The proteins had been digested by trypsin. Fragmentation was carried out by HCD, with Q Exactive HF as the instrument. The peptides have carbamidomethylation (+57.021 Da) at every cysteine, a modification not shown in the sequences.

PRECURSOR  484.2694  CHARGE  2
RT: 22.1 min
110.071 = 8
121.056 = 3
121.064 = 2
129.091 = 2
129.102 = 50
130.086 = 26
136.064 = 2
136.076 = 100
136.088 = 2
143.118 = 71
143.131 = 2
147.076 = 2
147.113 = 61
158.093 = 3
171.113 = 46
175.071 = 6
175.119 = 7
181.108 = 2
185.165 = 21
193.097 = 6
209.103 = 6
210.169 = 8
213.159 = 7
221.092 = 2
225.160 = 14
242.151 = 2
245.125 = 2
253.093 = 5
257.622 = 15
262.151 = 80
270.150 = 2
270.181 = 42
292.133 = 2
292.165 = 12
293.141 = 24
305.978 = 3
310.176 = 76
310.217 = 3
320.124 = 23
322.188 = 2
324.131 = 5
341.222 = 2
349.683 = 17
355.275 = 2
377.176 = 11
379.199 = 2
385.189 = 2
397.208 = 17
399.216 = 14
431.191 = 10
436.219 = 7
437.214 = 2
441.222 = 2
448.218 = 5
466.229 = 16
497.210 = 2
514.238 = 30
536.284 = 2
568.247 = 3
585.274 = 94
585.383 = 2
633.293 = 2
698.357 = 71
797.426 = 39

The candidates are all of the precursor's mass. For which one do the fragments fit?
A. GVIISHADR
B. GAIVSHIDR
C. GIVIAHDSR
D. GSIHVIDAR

C = GIVIAHDSR. Matches among the b and y ions: 7 for A, 4 for B, 13 for C and 2 for D.

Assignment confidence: 99%
What each peak is: 585.274 (y5) | 262.151 (y2) | 698.357 (y6) | 143.118 (a2) | 171.113 (b2) | 270.181 (b3) | 797.426 (y7) | 514.238 (y4) | 293.141 (y5^2) | 185.165 (IV-CO internal) | 349.683 (y6^2) | 257.622 (y4^2) | 399.216 (y7^2) | 377.176 (y3) | 110.071 (imm(H)) | 213.159 (IV internal) | 175.119 (y1) | 209.103 (AH internal) | 324.131 (AHD internal) | 253.093 (HD internal) | 158.093 (y1-NH3) | 568.247 (y5-NH3) | 322.188 (IAH internal) | 497.210 (y4-NH3) | 437.214 (IAHD internal) | 181.108 (AH-CO internal) | 245.125 (y2-NH3)